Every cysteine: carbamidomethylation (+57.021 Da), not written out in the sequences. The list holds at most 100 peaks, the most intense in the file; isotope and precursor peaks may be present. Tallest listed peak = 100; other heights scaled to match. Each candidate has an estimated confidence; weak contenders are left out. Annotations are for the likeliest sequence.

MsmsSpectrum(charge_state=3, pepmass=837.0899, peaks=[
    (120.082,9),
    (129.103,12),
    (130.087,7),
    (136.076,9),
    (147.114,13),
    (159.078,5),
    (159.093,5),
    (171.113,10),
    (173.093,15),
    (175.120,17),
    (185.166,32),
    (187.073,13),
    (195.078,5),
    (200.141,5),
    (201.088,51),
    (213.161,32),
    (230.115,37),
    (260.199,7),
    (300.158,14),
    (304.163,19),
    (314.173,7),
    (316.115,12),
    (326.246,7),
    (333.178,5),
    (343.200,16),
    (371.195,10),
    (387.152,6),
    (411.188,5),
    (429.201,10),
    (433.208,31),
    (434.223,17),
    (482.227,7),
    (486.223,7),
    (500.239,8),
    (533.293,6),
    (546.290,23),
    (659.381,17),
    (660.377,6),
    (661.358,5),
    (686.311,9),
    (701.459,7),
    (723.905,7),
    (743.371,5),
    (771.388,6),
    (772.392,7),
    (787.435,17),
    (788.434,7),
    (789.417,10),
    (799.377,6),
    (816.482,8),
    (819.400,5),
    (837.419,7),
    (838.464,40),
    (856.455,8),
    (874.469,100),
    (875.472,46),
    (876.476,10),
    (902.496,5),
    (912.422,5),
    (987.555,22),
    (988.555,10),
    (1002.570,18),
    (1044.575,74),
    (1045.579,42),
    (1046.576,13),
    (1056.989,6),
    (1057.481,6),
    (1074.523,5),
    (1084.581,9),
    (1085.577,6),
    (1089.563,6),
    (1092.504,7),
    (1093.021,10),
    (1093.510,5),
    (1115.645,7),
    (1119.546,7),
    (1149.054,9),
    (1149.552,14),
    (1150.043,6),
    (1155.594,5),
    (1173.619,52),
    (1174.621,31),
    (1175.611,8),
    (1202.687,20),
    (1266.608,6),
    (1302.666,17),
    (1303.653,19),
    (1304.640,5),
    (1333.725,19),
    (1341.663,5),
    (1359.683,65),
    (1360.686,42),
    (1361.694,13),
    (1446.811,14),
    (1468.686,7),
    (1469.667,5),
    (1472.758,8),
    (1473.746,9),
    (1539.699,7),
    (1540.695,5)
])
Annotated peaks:
y1 +K	147.114
y3 +GE	333.178
y4 +T	434.223
y5 +V	533.293
y6 +Q	661.358
y7 +Q	789.417
y8 +I	902.496
y10 +GC	1119.546
y11 +F	1266.608
y13 +SD	1468.686
y14 +A	1539.699
y16 2+ +FH	912.422
y19 2+ +TTS	1056.989
y20 2+ +A	1092.504
y21 2+ +L	1149.054
b2 +VL	213.161
b3 +L	326.246
y1-H2O	129.103
y1-NH3	130.087
y7-H2O	771.388
y7-NH3	772.392
a2	185.166
imm. F	120.082
y21 2+ isotope	1149.552
y14 isotope	1540.695
Candidate: VLLATTSFHASDFGCIQQVTGEK
Certainty: 0.99
PTMs: only the fixed ones | Chemical formula: C110H173N29O36S | Theoretical neutral mass: 2508.2319 Da | Matched intensity: 17% | Neutral mass: 2508.248 Da

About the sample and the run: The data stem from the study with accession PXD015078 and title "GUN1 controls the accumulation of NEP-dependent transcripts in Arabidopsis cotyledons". Sample organism: Arabidopsis thaliana. Sample details: strain: Col-0; genotype: wild type; material: seedlings (cotyledons); treatment: lincomycin; time: 6 days after sowing; extract: soluble protein fraction. Cleavage enzyme: trypsin. The experiment used Q Exactive as its mass spectrometer.